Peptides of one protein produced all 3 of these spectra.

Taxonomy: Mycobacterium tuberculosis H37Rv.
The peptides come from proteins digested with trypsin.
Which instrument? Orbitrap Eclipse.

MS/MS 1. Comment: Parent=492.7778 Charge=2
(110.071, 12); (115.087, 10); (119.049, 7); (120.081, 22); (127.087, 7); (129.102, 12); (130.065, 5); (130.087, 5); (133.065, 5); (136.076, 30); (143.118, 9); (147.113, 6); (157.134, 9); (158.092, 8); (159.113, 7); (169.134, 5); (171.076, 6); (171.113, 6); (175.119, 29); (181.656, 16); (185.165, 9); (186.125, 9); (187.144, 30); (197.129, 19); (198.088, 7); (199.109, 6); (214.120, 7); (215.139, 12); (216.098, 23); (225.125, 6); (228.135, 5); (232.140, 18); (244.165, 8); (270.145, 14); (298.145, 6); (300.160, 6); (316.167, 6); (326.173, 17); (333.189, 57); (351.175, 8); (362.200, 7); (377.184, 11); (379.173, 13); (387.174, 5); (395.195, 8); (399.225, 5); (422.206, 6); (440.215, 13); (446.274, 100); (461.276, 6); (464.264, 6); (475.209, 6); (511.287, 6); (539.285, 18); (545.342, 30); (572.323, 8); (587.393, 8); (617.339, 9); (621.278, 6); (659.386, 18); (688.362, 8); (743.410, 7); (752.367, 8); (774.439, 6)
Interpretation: (-17.03)-QITNVLTGR - 0.99
Ion assignments: 158.092 y1-NH3, 175.119 y1, 186.125 NV-CO internal, 187.144 IT-CO internal, 197.129 a2, 198.088 TN-H2O internal, 214.120 NV internal, 215.139 IT internal, 216.098 TN internal, 225.125 b2, 232.140 y2, 316.167 y3-NH3, 326.173 b3, 333.189 y3, 422.206 b4-H2O, 440.215 b4, 446.274 y4, 511.287 a5, 539.285 b5, 545.342 y5, 659.386 y6, 743.410 y7-NH3

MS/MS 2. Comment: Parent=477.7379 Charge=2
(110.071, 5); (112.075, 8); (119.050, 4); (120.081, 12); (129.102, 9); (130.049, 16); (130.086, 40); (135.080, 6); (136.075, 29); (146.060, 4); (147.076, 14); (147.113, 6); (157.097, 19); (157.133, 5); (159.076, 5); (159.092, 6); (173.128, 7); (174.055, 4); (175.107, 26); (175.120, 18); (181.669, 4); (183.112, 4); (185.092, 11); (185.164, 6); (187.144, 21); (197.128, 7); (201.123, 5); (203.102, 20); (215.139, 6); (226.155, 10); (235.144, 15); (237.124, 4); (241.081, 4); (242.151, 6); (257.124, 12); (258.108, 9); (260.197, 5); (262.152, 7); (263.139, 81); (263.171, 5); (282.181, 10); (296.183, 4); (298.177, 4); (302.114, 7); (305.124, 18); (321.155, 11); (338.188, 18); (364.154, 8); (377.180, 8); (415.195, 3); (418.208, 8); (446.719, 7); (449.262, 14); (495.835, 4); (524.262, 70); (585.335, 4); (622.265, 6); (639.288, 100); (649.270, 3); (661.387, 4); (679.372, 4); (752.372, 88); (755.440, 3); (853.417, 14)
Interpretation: TTIDWYR - 0.99
Ion assignments: 136.075 immonium Y, 159.092 immonium W, 175.107 a2, 175.120 y1, 185.092 b2-H2O, 187.144 TI-CO internal, 197.128 TI-H2O internal, 203.102 b2, 215.139 TI internal, 298.177 b3-H2O, 302.114 DW internal, 321.155 y2-NH3, 415.195 IDW internal, 418.208 y6-H2O 2+, 524.262 y3, 622.265 y4-NH3, 639.288 y4, 752.372 y5, 853.417 y6

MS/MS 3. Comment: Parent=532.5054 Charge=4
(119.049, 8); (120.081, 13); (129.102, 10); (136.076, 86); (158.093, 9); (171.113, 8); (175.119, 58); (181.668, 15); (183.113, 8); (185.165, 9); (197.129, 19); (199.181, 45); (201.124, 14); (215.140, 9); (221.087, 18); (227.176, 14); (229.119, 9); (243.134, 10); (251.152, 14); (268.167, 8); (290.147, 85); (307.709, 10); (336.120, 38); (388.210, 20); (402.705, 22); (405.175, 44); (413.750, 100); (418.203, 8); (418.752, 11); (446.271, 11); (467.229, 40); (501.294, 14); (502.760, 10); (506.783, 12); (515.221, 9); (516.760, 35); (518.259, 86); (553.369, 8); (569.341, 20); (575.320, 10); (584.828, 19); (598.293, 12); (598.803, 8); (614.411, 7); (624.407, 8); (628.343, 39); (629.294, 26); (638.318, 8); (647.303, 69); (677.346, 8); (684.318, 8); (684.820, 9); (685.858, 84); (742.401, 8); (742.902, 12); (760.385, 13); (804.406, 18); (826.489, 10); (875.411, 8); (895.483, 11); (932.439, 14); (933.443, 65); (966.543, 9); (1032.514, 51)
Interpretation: LHHISTDEVYGDLELDDR - 0.99
Ion assignments: 136.076 immonium Y, 158.093 y1-NH3, 175.119 y1, 183.113 IS-H2O internal, 201.124 IS internal, 215.140 LE-CO internal, 229.119 EV internal, 243.134 LE internal, 251.152 b2, 290.147 y2, 336.120 YGD internal, 388.210 b3, 402.705 b7 2+, 405.175 y3, 418.203 b11 3+, 467.229 b8 2+, 501.294 b4, 516.760 b9 2+, 518.259 y4, 598.293 b10 2+, 629.294 y5-H2O, 647.303 y5, 684.318 b12 2+, 684.820 b12 2+ M+1, 760.385 y6, 804.406 b7, 875.411 y7, 932.439 y8, 933.443 b8, 1032.514 b9

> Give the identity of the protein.
dTDP-glucose 4,6-dehydratase (rmlB, P9WN65).

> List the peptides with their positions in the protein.
LHHISTDEVYGDLELDDR (115-132), QITNVLTGR (191-199), TTIDWYR (303-309).

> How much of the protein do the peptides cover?
The covered part amounts to 34 of 331 residues (10%).